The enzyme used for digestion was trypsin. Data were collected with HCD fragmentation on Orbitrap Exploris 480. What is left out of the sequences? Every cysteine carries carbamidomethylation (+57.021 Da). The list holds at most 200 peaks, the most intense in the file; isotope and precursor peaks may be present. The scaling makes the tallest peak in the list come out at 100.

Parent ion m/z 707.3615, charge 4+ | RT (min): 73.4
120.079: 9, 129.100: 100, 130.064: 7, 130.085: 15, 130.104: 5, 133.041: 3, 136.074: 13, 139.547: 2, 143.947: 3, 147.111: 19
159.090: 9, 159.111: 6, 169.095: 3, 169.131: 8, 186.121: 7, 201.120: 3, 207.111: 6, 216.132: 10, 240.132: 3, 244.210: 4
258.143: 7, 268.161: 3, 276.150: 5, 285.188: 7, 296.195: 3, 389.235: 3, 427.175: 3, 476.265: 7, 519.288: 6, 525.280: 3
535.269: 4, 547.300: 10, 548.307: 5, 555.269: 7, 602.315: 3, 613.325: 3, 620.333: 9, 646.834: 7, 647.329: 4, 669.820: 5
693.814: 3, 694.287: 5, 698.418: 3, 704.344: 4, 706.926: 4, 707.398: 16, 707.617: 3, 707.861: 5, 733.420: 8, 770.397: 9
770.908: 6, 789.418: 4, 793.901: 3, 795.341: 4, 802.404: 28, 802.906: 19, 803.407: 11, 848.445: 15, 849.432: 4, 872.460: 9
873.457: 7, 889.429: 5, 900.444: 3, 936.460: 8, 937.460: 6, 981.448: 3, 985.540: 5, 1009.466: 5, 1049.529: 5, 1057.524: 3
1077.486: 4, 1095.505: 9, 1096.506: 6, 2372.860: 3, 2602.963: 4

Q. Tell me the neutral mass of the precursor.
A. 2825.417 Da, which is the difference m/z − 1.00728 multiplied by 4.

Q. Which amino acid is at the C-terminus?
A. Lysine (K)

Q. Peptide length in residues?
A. Peptide length = 25 residues.

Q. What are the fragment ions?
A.
y1: 147.11
y2: 276.15
y3: 389.24
y4: 476.27
y5: 547.30
y7: 789.42
y8: 936.46
y9: 1049.53
y9^2: 525.28
y11^2: 646.83
y12^2: 704.34
y14^2: 802.40
y14^3: 535.27
b2: 186.12
b3: 285.19
b5: 519.29
b6: 620.33
b7: 733.42
b8: 848.45
b10: 1095.51
b16^2: 889.43
y1-H2O: 129.10
y1-NH3: 130.09
y2-H2O: 258.14
y2-NH3^2: 130.06
y8-CH4SO: 872.46
y9-CH4SO: 985.54
y14-NH3^2: 793.90
b2-NH3: 169.10
b3-NH3: 268.16
b6-H2O: 602.32
b10-H2O: 1077.49
int. SL: 201.12
int. SK: 216.13
int. PVDD: 427.18
int. PVDDK: 555.27
Imm-F: 120.08
Imm-C(cam): 133.04
y1-H2O isotope: 130.10
y5 isotope: 548.31
y14^2 isotope: 802.91
y14^2 2nd isotope: 803.41
y8-CH4SO isotope: 873.46
y8 isotope: 937.46
b10 isotope: 1096.51

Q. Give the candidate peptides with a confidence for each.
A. KGVSFTIDCSKPVDDKIM[Oxidation]EIASLEK (99%)

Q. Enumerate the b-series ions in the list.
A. b2, b3, b5, b6, b7, b8, b10 and b16.